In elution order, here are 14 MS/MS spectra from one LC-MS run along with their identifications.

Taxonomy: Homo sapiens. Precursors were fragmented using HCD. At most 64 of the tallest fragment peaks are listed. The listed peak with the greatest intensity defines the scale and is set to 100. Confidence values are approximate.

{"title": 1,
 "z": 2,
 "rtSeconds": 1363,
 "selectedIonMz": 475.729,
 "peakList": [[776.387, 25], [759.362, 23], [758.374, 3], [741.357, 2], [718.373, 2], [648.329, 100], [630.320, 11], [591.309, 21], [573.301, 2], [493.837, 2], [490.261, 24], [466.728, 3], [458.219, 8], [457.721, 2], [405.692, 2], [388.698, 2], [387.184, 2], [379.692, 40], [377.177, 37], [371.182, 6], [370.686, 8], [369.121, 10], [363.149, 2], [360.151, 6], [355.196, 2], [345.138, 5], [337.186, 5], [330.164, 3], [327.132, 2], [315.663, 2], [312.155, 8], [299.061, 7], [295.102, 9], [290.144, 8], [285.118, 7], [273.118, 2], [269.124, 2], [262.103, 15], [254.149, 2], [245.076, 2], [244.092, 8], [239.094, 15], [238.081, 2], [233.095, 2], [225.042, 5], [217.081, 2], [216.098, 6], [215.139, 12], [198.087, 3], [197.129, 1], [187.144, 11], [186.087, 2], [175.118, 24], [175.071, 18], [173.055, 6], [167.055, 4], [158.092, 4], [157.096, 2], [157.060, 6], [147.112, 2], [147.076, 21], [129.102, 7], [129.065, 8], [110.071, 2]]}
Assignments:
175.12	y1 +R
290.14	y2 +D
377.18	y3 +S
490.26	y4 +L
591.31	y5 +T
648.33	y6 +G
776.39	y7 +Q
388.70	y7²⁺
175.07	b2 +SS
360.15	b4 +QG
158.09	y1-NH3
273.12	y2-NH3
573.30	y5-H2O
630.32	y6-H2O
315.66	y6-H2O²⁺
758.37	y7-H2O
759.36	y7-NH3
379.69	y7-H2O²⁺
157.06	b2-H2O
285.12	b3-H2O
147.08	a2
466.73	prec-H2O²⁺
186.09	int. QG
187.14	int. TL-CO
197.13	int. TL-H2O
198.09	int. SQ-H2O
215.14	int. TL
216.10	int. SQ
Candidate peptides: {"SSQGTLSDR": "99%"}
Explained intensity: 71% | Taxon: Homo sapiens | Observed mass: 949.443 Da | Stretches of unproven order: none

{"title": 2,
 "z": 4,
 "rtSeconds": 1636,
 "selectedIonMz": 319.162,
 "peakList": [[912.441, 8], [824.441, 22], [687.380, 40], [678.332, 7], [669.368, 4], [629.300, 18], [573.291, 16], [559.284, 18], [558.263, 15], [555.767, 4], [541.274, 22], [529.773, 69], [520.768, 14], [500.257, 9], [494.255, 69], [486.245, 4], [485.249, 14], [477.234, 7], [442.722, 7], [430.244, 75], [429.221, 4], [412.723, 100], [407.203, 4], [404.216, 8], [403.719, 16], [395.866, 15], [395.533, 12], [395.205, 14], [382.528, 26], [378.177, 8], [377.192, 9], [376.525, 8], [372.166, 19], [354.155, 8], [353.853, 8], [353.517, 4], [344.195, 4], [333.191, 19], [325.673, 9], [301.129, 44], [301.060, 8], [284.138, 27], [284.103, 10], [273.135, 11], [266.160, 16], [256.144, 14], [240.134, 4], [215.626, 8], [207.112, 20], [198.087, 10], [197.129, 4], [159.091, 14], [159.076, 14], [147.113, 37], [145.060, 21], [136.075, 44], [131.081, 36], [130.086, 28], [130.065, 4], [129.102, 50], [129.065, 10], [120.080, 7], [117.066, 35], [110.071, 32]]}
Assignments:
147.11	y1 +K
333.19	y2 +W
430.24	y3 +P
215.63	y3²⁺
559.28	y4 +E
687.38	y5 +K
344.20	y5²⁺
824.44	y6 +H
412.72	y6²⁺
494.26	y7²⁺ +Y
529.77	y8²⁺ +A
353.52	y8³⁺
573.29	y9²⁺ +S
382.53	y9³⁺
129.07	b2 +AG
129.10	y1-H2O
130.09	y1-NH3
207.11	y3-NH3²⁺
541.27	y4-H2O
669.37	y5-H2O
403.72	y6-H2O²⁺
485.25	y7-H2O²⁺
520.77	y8-H2O²⁺
198.09	b3-H2O
117.07	int. GS-CO
131.08	int. SA-CO
145.06	int. GS
159.08	int. SA
256.14	int. PW-CO
266.16	int. HK
273.14	int. YH-CO
284.14	int. PW
301.13	int. YH
372.17	int. AYH
377.19	int. HKE-H2O
395.21	int. HKE
429.22	int. YHK
500.26	int. AYHK
558.26	int. YHKE
110.07	H immonium
136.08	Y immonium
159.09	W immonium
Candidate peptides: {"AGSAYHKEPWK": "99%"}
Explained intensity: 86% | Taxon: Homo sapiens | Observed mass: 1272.619 Da | Stretches of unproven order: A1-G2

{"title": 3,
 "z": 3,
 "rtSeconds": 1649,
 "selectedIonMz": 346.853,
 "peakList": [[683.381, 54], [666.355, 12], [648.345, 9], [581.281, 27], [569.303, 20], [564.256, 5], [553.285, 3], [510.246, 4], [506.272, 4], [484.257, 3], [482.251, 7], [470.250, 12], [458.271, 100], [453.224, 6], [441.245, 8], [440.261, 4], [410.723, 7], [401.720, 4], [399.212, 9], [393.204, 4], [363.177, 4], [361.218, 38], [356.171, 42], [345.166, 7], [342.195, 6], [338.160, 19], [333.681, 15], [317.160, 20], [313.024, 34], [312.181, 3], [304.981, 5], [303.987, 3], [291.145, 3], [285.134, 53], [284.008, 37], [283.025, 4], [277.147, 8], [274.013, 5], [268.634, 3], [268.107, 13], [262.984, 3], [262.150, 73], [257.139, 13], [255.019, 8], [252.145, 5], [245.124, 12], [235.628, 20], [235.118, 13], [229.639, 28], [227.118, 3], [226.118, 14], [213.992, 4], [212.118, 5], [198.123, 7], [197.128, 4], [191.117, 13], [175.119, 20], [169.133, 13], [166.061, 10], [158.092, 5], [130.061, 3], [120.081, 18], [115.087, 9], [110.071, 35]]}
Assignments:
175.12	y1 +R
262.15	y2 +S
361.22	y3 +V
458.27	y4 +P
229.64	y4²⁺
683.38	y6 +PQ
342.20	y6²⁺
410.72	y7²⁺ +H
484.26	y8²⁺ +F
356.17	b3 +AFH
453.22	b4 +P
227.12	b4²⁺
581.28	b5 +Q
291.15	b5²⁺
158.09	y1-NH3
245.12	y2-NH3
440.26	y4-H2O
441.25	y4-NH3
569.30	y5-NH3
666.36	y6-NH3
333.68	y6-NH3²⁺
401.72	y7-H2O²⁺
338.16	b3-H2O
564.26	b5-NH3
191.12	a2
553.29	a5
169.13	int. PV-CO
197.13	int. PV
198.12	int. PQ-CO
226.12	int. PQ
235.12	int. HP
257.14	int. FH-CO
285.13	int. FH
363.18	int. HPQ
510.25	int. FHPQ
110.07	H immonium
120.08	F immonium
Candidate peptides: {"AFHPQPVSR": "99%"}
Explained intensity: 74% | Taxon: Homo sapiens | Observed mass: 1037.537 Da | Stretches of unproven order: none

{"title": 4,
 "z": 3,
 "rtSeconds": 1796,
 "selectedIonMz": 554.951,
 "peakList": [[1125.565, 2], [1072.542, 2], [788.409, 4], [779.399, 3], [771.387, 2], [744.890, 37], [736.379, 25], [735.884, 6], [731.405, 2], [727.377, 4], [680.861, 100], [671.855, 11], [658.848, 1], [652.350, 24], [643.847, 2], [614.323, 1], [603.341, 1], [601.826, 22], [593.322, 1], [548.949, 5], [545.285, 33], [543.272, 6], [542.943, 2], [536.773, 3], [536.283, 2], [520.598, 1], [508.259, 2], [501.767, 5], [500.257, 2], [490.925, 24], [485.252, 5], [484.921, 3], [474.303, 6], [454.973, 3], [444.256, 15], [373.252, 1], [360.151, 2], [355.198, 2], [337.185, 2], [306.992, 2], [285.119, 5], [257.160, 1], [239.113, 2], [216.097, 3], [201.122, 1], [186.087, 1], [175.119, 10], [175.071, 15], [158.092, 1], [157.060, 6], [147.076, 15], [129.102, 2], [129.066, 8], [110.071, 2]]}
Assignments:
175.12	y1 +R
373.25	y3 +VV
474.30	y4 +T
603.34	y5 +E
731.41	y6 +Q
444.26	y7²⁺ +R
501.77	y8²⁺ +D
545.29	y9²⁺ +S
601.83	y10²⁺ +L
652.35	y11²⁺ +T
680.86	y12²⁺ +G
744.89	y13²⁺ +Q
788.41	y14²⁺ +S
175.07	b2 +SS
360.15	b4 +QG
158.09	y1-NH3
257.16	y2-NH3
1072.54	y9-NH3
536.28	y9-H2O²⁺
536.77	y9-NH3²⁺
671.86	y12-H2O²⁺
735.88	y13-H2O²⁺
736.38	y13-NH3²⁺
779.40	y14-H2O²⁺
157.06	b2-H2O
285.12	b3-H2O
147.08	a2
548.95	prec-H2O³⁺
186.09	int. QG
201.12	int. LS
216.10	int. SQ
Candidate peptides: {"SSQGTLSDRQETVVR": "99%"}
Explained intensity: 82% | Taxon: Homo sapiens | Observed mass: 1661.831 Da | Stretches of unproven order: none

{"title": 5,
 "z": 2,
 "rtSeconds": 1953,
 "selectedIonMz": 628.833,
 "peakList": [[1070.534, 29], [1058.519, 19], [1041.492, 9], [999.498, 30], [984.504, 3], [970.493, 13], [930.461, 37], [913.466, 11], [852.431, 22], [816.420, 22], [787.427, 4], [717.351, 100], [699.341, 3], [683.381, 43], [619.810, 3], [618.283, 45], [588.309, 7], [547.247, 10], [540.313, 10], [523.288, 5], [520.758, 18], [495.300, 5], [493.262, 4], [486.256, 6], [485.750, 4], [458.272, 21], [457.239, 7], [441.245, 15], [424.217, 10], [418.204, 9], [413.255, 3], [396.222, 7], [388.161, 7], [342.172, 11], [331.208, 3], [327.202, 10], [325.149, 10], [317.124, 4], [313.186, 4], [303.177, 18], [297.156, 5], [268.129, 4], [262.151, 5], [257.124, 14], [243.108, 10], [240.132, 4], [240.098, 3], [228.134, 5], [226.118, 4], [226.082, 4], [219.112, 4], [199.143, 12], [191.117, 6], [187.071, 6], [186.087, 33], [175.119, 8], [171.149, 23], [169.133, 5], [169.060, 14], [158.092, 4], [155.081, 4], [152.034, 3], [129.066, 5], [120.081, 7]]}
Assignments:
175.12	y1 +R
303.18	y3 +AG
418.20	y4 +D
547.25	y5 +E
618.28	y6 +A
717.35	y7 +V
816.42	y8 +V
930.46	y9 +N
1058.52	y10 +Q
199.14	b2 +VV
327.20	b3 +Q
441.25	b4 +N
540.31	b5 +V
158.09	y1-NH3
699.34	y7-H2O
1041.49	y10-NH3
520.76	y10-H2O²⁺
424.22	b4-NH3
523.29	b5-NH3
171.15	a2
129.07	int. AG
187.07	int. DA
228.13	int. VQ
243.11	int. QN
313.19	int. NVV
Candidate peptides: {"VVQNVVAEDAGR": "99%"}
Explained intensity: 53% | Taxon: Homo sapiens | Observed mass: 1255.651 Da | Stretches of unproven order: A10-G11

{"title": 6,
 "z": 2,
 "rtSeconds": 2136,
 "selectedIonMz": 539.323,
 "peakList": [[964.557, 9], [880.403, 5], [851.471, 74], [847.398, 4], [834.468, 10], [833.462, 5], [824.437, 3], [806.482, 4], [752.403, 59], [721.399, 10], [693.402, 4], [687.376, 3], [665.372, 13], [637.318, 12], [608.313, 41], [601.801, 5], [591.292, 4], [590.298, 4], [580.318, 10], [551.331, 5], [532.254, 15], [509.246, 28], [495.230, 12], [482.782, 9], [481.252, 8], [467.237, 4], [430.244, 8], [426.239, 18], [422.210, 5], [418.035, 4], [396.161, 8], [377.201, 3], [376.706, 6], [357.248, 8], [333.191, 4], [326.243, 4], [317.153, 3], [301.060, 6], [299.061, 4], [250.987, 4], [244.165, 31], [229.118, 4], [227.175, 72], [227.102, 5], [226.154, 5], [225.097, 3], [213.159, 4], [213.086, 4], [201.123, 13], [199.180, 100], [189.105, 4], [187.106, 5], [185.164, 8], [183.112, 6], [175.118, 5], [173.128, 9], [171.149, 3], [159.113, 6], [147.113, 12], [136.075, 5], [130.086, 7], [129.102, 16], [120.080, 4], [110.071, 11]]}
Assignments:
147.11	y1 +K
244.17	y2 +P
357.25	y3 +L
551.33	y5 +GH
665.37	y6 +N
333.19	y6²⁺
752.40	y7 +S
376.71	y7²⁺
851.47	y8 +V
426.24	y8²⁺
964.56	y9 +L
482.78	y9²⁺
227.18	b2 +LL
326.24	b3 +V
721.40	b7
129.10	y1-H2O
130.09	y1-NH3
226.15	y2-H2O
833.46	y8-H2O
199.18	a2
693.40	a7
159.11	int. VS-CO
185.16	int. LV-CO
187.11	int. VS
213.16	int. LV
396.16	int. SNGH
422.21	int. NGHL
110.07	H immonium
Candidate peptides: {"LLVSNGHLPK": "99%"}
Explained intensity: 66% | Taxon: Homo sapiens | Observed mass: 1076.631 Da | Stretches of unproven order: G6-H7

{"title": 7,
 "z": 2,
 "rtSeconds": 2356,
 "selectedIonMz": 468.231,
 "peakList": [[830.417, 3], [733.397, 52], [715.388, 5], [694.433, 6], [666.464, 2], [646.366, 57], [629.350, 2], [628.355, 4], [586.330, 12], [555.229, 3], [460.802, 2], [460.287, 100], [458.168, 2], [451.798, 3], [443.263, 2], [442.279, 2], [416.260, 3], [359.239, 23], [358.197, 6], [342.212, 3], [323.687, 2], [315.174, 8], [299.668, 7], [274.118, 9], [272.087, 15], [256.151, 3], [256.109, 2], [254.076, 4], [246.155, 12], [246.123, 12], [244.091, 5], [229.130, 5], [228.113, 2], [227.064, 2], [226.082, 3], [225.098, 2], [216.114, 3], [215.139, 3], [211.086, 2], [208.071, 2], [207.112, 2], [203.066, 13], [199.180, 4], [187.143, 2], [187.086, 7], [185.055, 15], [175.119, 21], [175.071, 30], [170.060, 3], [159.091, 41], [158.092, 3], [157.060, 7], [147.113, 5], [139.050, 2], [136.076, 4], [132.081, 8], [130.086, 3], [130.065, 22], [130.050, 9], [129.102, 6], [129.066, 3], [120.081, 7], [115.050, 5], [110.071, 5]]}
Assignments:
175.12	y1 +R
246.16	y2 +A
359.24	y3 +L
460.29	y4 +T
646.37	y5 +W
323.69	y5²⁺
733.40	y6 +S
203.07	b2 +DS
158.09	y1-NH3
229.13	y2-NH3
342.21	y3-NH3
442.28	y4-H2O
443.26	y4-NH3
628.36	y5-H2O
315.17	y5-NH3²⁺
715.39	y6-H2O
358.20	y6-H2O²⁺
185.06	b2-H2O
272.09	b3-H2O
458.17	b4-H2O
175.07	a2
187.14	int. TL-CO
215.14	int. TL
246.12	int. SW-CO
256.11	int. SW-H2O
274.12	int. SW
159.09	W immonium
Candidate peptides: {"DSSWTLAR": "99%"}
Explained intensity: 73% | Taxon: Homo sapiens | Observed mass: 934.447 Da | Stretches of unproven order: D1-S2

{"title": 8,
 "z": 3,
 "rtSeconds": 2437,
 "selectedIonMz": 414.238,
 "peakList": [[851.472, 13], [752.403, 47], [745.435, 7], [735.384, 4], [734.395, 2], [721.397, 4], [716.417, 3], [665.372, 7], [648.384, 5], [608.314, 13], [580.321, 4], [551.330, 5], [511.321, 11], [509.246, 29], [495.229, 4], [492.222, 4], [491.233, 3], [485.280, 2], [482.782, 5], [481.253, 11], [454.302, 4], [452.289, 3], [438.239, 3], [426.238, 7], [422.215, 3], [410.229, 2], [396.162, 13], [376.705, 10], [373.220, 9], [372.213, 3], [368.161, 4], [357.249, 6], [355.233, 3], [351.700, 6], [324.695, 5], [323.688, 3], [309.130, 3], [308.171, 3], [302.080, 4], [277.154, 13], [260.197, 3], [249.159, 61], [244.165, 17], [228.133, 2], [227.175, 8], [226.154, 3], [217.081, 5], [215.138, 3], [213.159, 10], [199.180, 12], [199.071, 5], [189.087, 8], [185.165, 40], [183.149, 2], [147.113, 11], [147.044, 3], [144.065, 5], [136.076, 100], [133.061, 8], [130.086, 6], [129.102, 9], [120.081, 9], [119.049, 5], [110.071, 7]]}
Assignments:
147.11	y1 +K
244.17	y2 +P
357.25	y3 +L
551.33	y5 +GH
665.37	y6 +N
752.40	y7 +S
376.71	y7²⁺
851.47	y8 +V
426.24	y8²⁺
482.78	y9²⁺ +L
277.15	b2 +YL
129.10	y1-H2O
130.09	y1-NH3
226.15	y2-H2O
734.40	y7-H2O
735.38	y7-NH3
249.16	a2
185.17	int. LV-CO
199.18	int. LL-CO
213.16	int. LV
227.18	int. LL
308.17	int. GHL
309.13	int. NGH
396.16	int. SNGH
422.22	int. NGHL
110.07	H immonium
136.08	Y immonium
Candidate peptides: {"YLLVSNGHLPK": "99%"}
Explained intensity: 67% | Taxon: Homo sapiens | Observed mass: 1239.692 Da | Stretches of unproven order: Y1-L2, G7-H8

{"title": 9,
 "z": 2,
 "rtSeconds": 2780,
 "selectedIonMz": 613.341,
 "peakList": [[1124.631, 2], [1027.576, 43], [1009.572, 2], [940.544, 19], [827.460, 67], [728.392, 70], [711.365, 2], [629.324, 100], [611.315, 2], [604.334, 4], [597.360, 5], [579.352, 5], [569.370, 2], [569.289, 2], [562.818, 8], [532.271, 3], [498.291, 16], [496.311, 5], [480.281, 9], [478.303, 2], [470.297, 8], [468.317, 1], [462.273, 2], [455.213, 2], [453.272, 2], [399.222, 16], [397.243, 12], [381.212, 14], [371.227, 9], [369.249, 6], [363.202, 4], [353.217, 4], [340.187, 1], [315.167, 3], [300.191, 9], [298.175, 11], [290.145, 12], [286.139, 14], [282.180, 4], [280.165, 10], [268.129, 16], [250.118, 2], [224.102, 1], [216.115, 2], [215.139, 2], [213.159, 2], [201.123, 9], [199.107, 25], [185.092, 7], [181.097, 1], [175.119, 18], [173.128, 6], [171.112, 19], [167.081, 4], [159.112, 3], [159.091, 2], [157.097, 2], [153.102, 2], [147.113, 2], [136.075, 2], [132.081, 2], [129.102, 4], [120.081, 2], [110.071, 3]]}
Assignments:
175.12	y1 +R
290.15	y2 +D
532.27	y4 +LE
629.32	y5 +P
315.17	y5²⁺
728.39	y6 +V
827.46	y7 +V
940.54	y8 +L
1027.58	y9 +S
1124.63	y10 +P
562.82	y10²⁺
199.11	b2 +TP
286.14	b3 +S
399.22	b4 +L
498.29	b5 +V
597.36	b6 +V
611.32	y5-H2O
711.37	y6-NH3
1009.57	y9-H2O
181.10	b2-H2O
268.13	b3-H2O
381.21	b4-H2O
480.28	b5-H2O
579.35	b6-H2O
171.11	a2
371.23	a4
470.30	a5
604.33	prec-H2O²⁺
157.10	int. PS-CO
167.08	int. PS-H2O
173.13	int. SL-CO
185.09	int. PS
201.12	int. SL
213.16	int. LV
280.17	int. PSL-H2O
282.18	int. SLV-H2O
298.18	int. PSL
300.19	int. SLV
340.19	int. PLE
397.24	int. PSLV
455.21	int. PLED
496.31	int. PSLVV
Candidate peptides: {"TPSLVVPLEDR": "99%"}
Explained intensity: 92% | Taxon: Homo sapiens | Observed mass: 1224.667 Da | Stretches of unproven order: L8-E9

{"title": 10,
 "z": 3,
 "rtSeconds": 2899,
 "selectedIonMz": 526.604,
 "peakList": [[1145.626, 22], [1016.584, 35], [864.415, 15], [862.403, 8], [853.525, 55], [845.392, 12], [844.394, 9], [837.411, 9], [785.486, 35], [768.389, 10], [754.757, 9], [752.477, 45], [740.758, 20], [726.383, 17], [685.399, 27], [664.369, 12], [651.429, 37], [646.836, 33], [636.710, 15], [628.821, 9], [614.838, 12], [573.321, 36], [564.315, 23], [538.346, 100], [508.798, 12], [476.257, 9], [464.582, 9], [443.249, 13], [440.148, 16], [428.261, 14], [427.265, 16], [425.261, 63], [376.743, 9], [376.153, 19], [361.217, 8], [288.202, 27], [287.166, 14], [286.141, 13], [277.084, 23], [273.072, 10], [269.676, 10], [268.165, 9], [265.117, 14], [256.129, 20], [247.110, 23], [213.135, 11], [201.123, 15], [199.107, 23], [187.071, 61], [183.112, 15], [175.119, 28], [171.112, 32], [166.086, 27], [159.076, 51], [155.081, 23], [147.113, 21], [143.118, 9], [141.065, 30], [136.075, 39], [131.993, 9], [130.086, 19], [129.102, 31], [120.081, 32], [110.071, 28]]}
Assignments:
175.12	y1 +R
288.20	y2 +L
425.26	y3 +H
213.14	y3²⁺
538.35	y4 +L
269.68	y4²⁺
651.43	y5 +I
752.48	y6 +T
376.74	y6²⁺
853.53	y7 +T
427.27	y7²⁺
1016.58	y8 +Y
508.80	y8²⁺
1145.63	y9 +E
573.32	y9²⁺
646.84	y10²⁺ +M(+15.99)
464.58	y11³⁺ +V
187.07	b2 +GE
286.14	b3 +V
564.32	y9-H2O²⁺
614.84	y10-CH4SO²⁺
159.08	a2
247.11	int. VM(+15.99)
265.12	int. YT
277.08	int. M(+15.99)E
376.15	int. EVM(+15.99)
440.15	int. M(+15.99)EY
110.07	H immonium
136.08	Y immonium
Candidate peptides: {"GEVM(+15.99)EYTTILHLR": "99%"}
Explained intensity: 60% | Taxon: Homo sapiens | Observed mass: 1576.790 Da | Stretches of unproven order: G1-E2

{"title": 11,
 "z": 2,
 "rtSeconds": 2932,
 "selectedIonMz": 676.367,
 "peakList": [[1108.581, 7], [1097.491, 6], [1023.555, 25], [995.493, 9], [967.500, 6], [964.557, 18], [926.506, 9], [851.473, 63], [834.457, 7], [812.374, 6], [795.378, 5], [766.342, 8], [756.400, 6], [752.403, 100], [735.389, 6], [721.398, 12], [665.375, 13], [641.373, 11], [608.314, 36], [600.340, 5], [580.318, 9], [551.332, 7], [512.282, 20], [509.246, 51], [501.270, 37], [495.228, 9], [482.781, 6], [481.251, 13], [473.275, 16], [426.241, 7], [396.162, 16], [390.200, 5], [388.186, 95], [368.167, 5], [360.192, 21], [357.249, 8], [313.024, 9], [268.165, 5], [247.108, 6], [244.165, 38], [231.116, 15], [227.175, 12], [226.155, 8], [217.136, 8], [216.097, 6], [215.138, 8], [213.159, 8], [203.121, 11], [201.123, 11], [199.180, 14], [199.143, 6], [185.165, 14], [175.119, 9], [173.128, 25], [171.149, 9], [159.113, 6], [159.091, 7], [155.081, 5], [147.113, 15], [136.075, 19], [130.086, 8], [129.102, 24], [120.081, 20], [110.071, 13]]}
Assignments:
147.11	y1 +K
244.17	y2 +P
357.25	y3 +L
551.33	y5 +GH
665.38	y6 +N
752.40	y7 +S
851.47	y8 +V
426.24	y8²⁺
964.56	y9 +L
482.78	y9²⁺
388.19	b3 +(-17.03)-QYL
501.27	b4 +L
600.34	b5 +V
995.49	b9
1108.58	b10 +L
129.10	y1-H2O
130.09	y1-NH3
226.16	y2-H2O
247.11	a2
360.19	a3
473.28	a4
967.50	a9
185.17	int. LV-CO
199.18	int. LL-CO
213.16	int. LV
227.18	int. LL
396.16	int. SNGH
110.07	H immonium
136.08	Y immonium
Candidate peptides: {"(-17.03)-QYLLVSNGHLPK": "99%"}
Explained intensity: 60% | Taxon: Homo sapiens | Observed mass: 1350.719 Da | Stretches of unproven order: Q1-L3, G8-H9

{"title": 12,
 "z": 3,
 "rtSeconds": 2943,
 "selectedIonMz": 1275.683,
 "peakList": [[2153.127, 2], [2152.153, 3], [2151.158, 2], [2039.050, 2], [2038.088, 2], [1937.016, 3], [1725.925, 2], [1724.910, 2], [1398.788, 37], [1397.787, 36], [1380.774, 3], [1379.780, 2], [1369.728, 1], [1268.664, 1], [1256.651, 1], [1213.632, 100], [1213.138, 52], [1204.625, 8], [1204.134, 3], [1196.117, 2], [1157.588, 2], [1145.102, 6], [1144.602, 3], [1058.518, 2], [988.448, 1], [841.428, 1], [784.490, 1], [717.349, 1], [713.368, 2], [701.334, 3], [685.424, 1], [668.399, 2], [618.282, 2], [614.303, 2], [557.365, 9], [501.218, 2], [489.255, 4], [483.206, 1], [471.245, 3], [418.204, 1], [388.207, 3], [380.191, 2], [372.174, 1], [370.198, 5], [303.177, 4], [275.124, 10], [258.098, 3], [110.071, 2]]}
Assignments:
303.18	y3 +AGR
418.20	y4 +D
618.28	y6 +AE
717.35	y7 +V
1058.52	y10 +QNV
1157.59	y11 +V
1256.65	y12 +V
1369.73	y13 +L
1724.91	y16 +NQL
1937.02	y18 +PD
2038.09	y19 +T
2151.16	y20 +L
1144.60	y21²⁺ +H
1213.14	y22²⁺ +H
1204.13	y22-H2O²⁺
1204.63	y22-NH3²⁺
388.21	int. HHL
489.26	int. HHLT
110.07	H immonium
1145.10	y21²⁺ 13C
1213.63	y22²⁺ 13C
1725.93	y16 13C
2152.15	y20 13C
Candidate peptides: {"FKGDRPLSLTERHHLTPDNQLLVVQNVVAEDAGR": "90%"}
Explained intensity: 61% | Taxon: Homo sapiens | Observed mass: 3824.027 Da | Stretches of unproven order: F1-R12, P17-D18, N19-L21, Q25-V27, A29-E30, A32-R34

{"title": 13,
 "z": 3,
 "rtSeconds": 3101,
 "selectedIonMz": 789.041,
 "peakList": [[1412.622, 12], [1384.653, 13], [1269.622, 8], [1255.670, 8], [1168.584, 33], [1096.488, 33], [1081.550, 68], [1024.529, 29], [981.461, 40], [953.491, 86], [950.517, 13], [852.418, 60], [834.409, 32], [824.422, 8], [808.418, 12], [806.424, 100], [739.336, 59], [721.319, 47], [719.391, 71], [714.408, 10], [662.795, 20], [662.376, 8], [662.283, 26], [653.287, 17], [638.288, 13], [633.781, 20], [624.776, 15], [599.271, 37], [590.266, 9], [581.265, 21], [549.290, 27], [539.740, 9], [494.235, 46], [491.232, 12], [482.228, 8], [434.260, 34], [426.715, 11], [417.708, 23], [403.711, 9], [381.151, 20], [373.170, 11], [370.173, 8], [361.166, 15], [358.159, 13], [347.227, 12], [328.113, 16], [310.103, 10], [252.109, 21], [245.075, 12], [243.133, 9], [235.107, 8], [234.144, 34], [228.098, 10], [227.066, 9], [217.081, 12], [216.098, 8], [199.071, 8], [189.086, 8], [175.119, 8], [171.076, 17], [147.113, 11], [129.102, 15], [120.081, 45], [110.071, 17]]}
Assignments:
147.11	y1 +K
234.14	y2 +S
347.23	y3 +L
434.26	y4 +S
549.29	y5 +D
662.38	y6 +L
719.39	y7 +G
806.42	y8 +S
403.71	y8²⁺
953.49	y9 +F
1024.53	y10 +A
1081.55	y11 +G
1168.58	y12 +S
1269.62	y13 +T
1384.65	y14 +D
252.11	b2 +HN
381.15	b3 +E
494.24	b4 +I
581.27	b5 +S
638.29	b6 +G
739.34	b7 +T
370.17	b7²⁺
852.42	b8 +I
426.72	b8²⁺
981.46	b9 +E
491.23	b9²⁺
1096.49	b10 +D
599.27	b11²⁺ +T
1412.62	b14 +SGA
129.10	y1-H2O
721.32	b7-H2O
361.17	b7-H2O²⁺
834.41	b8-H2O
417.71	b8-H2O²⁺
482.23	b9-H2O²⁺
539.74	b10-H2O²⁺
590.27	b11-H2O²⁺
633.78	b12-H2O²⁺
824.42	a8
171.08	int. TS-H2O
189.09	int. TS
199.07	int. DT-H2O
216.10	int. SGA
217.08	int. DT
227.07	int. ED-H2O
235.11	int. FS
243.13	int. EI
245.08	int. ED
358.16	int. IED
373.17	int. SGLD
110.07	H immonium
120.08	F immonium
Candidate peptides: {"HNEISGTIEDTSGAFSGLDSLSK": "99%"}
Explained intensity: 89% | Taxon: Homo sapiens | Observed mass: 2364.101 Da | Stretches of unproven order: H1-N2

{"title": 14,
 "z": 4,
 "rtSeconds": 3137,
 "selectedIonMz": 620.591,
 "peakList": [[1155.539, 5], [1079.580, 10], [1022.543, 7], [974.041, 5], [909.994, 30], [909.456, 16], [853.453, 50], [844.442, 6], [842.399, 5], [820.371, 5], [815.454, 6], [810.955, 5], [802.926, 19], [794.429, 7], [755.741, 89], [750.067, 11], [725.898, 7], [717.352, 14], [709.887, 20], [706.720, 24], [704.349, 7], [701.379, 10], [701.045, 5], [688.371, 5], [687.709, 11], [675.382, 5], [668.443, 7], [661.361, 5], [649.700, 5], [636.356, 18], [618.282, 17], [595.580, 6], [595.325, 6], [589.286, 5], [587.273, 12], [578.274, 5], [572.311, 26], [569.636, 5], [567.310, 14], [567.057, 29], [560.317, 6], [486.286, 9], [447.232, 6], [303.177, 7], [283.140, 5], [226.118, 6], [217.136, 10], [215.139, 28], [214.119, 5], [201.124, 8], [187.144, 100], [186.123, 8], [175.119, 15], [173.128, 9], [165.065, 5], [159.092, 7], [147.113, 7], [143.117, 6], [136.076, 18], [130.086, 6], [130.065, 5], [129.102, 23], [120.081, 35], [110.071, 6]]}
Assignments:
175.12	y1 +R
815.45	y7
486.29	y8²⁺ +R
572.31	y10²⁺ +GD
636.36	y11²⁺ +K
709.89	y12²⁺ +F
802.93	y13²⁺ +W
853.45	y14²⁺ +T
909.99	y15²⁺ +I
701.38	y6-NH3
794.43	y13-NH3²⁺
844.44	y14-H2O²⁺
688.37	b12-H2O²⁺
1079.58	b19-H2O²⁺
283.14	a3
120.08	F immonium
159.09	W immonium
Candidate peptides: {"(+42.01)-GNPPPRITWFKGDRPLSLTER": "90%"}
Explained intensity: 31% | Taxon: Homo sapiens | Observed mass: 2478.335 Da | Stretches of unproven order: G1-R6, G12-D13, P15-E20